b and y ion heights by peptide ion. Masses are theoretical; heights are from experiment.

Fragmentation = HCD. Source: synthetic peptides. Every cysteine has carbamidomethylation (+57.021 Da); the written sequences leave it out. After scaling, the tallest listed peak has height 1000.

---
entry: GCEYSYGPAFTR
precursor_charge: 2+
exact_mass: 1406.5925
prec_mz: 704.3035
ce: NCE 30
mz: [175.119,218.059,276.167,347.102,406.208,423.235,494.272,510.165,591.325,597.197,648.346,760.261,811.410,898.442,1061.505,1190.548]
intensity: [79,401,108,312,13,86,11,36,295,17,871,11,591,1000,664,381]
label: ["y1","b2","y2","b3","y7++","y3","y4","b4","y5","b5","y6","b6","y7","y8","y9","y10"]

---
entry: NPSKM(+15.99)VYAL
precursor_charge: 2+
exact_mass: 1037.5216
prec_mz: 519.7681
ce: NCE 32
mz: [132.102,203.139,212.103,287.636,299.135,337.171,366.202,418.702,427.230,454.221,462.747,574.265,612.306,673.334,740.401,827.433,836.397,907.434,924.486]
intensity: [1000,906,227,36,62,106,82,86,138,46,389,175,16,584,79,158,217,151,44]
label: ["y1","y2","b2","b5++","b3","b6++","y3","b7++","b4","b8++","y8++","b5","y5","b6","y6","y7","b7","b8","y8"]

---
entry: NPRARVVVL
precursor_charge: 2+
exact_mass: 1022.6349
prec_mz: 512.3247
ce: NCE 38
mz: [132.102,212.103,231.170,298.175,347.709,368.204,397.243,446.777,455.303,585.408,656.445]
intensity: [1000,118,743,996,304,146,738,854,761,141,996]
label: ["y1","b2","y2","b5++","b6++","b3","b7++","b8++","y8++","y5","y6"]

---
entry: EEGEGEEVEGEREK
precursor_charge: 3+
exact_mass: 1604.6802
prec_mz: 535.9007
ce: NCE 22
mz: [147.113,259.092,309.664,316.114,374.185,423.719,432.257,445.157,488.241,552.762,581.273,618.321,645.794,674.305,730.295,738.826,747.363,760.263]
intensity: [2,33,17,6,21,28,2,2,95,69,1000,7,74,592,2,17,8,2]
label: ["y1","b2","y5++","b3","y6++","y7++","y3","b4","y8++","y9++","y10++","y5","y11++","y12++","b13++","y13++","y6","b7"]

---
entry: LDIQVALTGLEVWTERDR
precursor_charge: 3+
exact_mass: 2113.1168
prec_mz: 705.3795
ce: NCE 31
mz: [175.119,229.118,342.202,470.261,569.329,630.820,681.344,737.886,773.405,822.939,886.968,943.510,1001.024]
intensity: [138,192,81,62,42,123,197,262,1000,720,574,154,146]
label: ["y1","b2","b3","b4","b5","y10++","y11++","y12++","y13++","y14++","y15++","y16++","y17++"]

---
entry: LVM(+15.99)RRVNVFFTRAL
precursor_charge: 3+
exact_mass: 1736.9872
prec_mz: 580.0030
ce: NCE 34
mz: [132.102,203.139,213.160,336.702,359.240,377.716,443.258,460.288,516.296,566.326,607.356,611.856,639.861,690.384,754.425,853.493,967.536,1066.604]
intensity: [395,251,257,83,83,75,120,445,106,210,950,165,257,163,1000,183,251,67]
label: ["y1","y2","b2","b5++","y3","y6++","b7++","y4","b4","b9++","y5","y10++","b10++","b11++","y6","y7","y8","y9"]

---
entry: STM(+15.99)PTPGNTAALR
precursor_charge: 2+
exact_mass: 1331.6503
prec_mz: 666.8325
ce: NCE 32
mz: [175.119,189.087,336.122,400.225,450.749,499.275,531.325,572.793,645.368,702.389,799.442,900.490,997.543]
intensity: [91,12,55,124,16,18,13,73,14,43,508,40,1000]
label: ["y1","b2","b3","y8++","y9++","y10++","y5","y11++","y6","y7","y8","y9","y10"]

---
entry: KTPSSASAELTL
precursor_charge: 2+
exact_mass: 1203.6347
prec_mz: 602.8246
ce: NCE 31
mz: [132.102,230.150,233.150,346.234,414.235,430.211,486.753,537.277,572.304,659.336,730.373,859.416,972.500,975.499,1073.547]
intensity: [230,145,815,32,24,106,26,134,64,90,240,1000,766,23,76]
label: ["y1","b2","y2","y3","b4","b9++","b10++","b11++","b6","b7","b8","b9","b10","y10","b11"]

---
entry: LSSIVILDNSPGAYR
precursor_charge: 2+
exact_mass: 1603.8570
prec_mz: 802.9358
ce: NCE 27
mz: [175.119,201.123,288.155,338.182,401.239,409.219,466.241,496.743,500.308,553.285,563.294,602.820,613.392,650.326,726.476,764.369,841.503,879.396,955.546,992.480,1042.578,1105.564,1204.632,1317.716,1404.748,1491.780]
intensity: [91,137,201,76,244,23,33,19,436,30,374,27,196,182,46,350,20,787,11,1000,39,983,504,26,39,11]
label: ["y1","b2","b3","y2","b4","y3","y4","y9++","b5","y10++","y5","y11++","b6","y6","b7","y7","b8","y8","b9","y9","b10","y10","y11","y12","y13","y14"]

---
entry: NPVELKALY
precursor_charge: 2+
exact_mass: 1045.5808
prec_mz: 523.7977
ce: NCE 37
mz: [182.081,212.103,295.165,311.171,440.214,466.776,494.297,553.298,607.381,736.424,752.430,835.492]
intensity: [1000,157,133,193,110,98,306,87,163,238,83,76]
label: ["y1","b2","y2","b3","b4","y8++","y4","b5","y5","y6","b7","y7"]

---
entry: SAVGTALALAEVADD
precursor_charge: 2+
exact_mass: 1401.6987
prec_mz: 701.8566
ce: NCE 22
mz: [134.045,159.076,249.072,258.145,320.109,416.214,419.177,487.251,548.220,600.335,619.257,671.372,732.341,784.456,803.378,855.493,916.462,984.536,1083.604,1154.642]
intensity: [195,98,1000,145,569,128,352,133,252,265,403,432,416,417,252,292,118,532,391,174]
label: ["y1","b2","y2","b3","y3","b5","y4","b6","y5","b7","y6","b8","y7","b9","y8","b10","y9","b11","b12","b13"]

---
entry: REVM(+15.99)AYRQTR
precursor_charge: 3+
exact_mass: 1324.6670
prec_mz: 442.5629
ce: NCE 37
mz: [175.119,276.167,280.667,286.151,362.198,385.219,397.717,404.225,520.769,532.255,585.290,603.292]
intensity: [1000,208,141,395,95,653,219,506,61,101,75,103]
label: ["y1","y2","y4++","b2","y5++","b3","y6++","y3","y8++","b4","y9++","b5"]

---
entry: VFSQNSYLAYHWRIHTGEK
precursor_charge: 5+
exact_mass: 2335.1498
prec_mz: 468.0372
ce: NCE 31
mz: [147.113,247.144,333.177,334.176,388.540,434.225,442.895,462.235,466.574,504.269,513.778,558.623,571.283,576.278,582.307,587.634,663.310,663.839,699.357,755.899,837.431,937.968,1026.548]
intensity: [249,343,135,101,116,182,267,123,528,779,328,147,74,92,548,44,47,463,1000,495,65,37,74]
label: ["y1","b2","y3","b3","y9+++","y4","y10+++","b4","y11+++","y12+++","y8++","y13+++","y5","b5","y9++","y14+++","b6","y10++","y11++","y12++","y13++","y15++","y8"]